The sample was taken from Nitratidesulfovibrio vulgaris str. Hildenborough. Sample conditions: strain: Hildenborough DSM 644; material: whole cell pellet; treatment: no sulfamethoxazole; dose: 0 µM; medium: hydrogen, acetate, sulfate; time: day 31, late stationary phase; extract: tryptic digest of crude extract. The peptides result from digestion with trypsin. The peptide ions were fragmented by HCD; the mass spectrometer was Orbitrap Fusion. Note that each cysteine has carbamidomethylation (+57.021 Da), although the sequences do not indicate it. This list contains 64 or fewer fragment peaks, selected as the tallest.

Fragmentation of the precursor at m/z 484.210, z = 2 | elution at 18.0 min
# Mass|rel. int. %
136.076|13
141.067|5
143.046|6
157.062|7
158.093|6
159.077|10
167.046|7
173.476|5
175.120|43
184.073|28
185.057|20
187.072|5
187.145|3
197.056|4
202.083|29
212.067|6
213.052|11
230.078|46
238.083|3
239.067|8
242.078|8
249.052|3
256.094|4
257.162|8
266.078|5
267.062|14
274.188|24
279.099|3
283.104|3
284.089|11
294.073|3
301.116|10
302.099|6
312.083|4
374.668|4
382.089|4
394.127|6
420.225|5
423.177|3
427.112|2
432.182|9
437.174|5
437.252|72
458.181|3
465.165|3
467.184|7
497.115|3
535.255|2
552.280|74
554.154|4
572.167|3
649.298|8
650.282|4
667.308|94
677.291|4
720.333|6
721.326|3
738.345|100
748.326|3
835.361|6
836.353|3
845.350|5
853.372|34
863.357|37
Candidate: NDADDYVR (0.99)
Matched intensity: 73% | Backbone bonds with an ion: 7 of 7 | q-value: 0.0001 | Taxon: Nitratidesulfovibrio vulgaris | Measured neutral mass: 966.405 Da | Residues whose order the peaks leave open: none
Peak assignments: 175.120 [y1]; 274.188 [y2]; 437.252 [y3]; 552.280 [y4]; 667.308 [y5]; 738.345 [y6]; 853.372 [y7]; 230.078 [b2]; 301.116 [b3]; 158.093 [y1-NH3]; 257.162 [y2-NH3]; 420.225 [y3-NH3]; 535.255 [y4-NH3]; 649.298 [y5-H2O]; 650.282 [y5-NH3]; 720.333 [y6-H2O]; 835.361 [y7-H2O]; 836.353 [y7-NH3]; 212.067 [b2-H2O]; 213.052 [b2-NH3]; 283.104 [b3-H2O]; 284.089 [b3-NH3]; 202.083 [a2]; 159.077 [internal DA-CO]; 187.072 [internal DA]; 279.099 [internal DY]; 302.099 [internal DAD]; 394.127 [internal DDY]; 465.165 [internal ADDY]; 136.076 [immonium Y]